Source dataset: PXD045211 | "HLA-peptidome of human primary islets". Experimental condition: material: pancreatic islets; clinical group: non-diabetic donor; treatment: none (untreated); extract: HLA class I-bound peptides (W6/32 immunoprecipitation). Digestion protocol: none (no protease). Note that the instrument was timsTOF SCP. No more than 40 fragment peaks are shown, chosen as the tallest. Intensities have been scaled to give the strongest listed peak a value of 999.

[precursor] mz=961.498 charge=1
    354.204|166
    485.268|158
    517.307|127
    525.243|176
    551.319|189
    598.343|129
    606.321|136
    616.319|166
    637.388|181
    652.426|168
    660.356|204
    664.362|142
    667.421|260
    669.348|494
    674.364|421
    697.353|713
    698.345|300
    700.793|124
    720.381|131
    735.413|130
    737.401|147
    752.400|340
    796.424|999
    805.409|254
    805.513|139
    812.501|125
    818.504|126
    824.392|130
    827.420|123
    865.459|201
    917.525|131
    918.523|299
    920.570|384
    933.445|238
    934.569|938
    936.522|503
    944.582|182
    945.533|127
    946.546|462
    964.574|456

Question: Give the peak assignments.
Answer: y6 at 674.36, y7 at 805.41, b7 at 697.35, b8 at 796.42, b5-H2O at 485.27, a7 at 669.35, b7 isotope at 698.35

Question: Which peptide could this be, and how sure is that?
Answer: GVMKSGHVF 0.98

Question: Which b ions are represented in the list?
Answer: b7 and b8.

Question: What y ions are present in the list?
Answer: y6 and y7.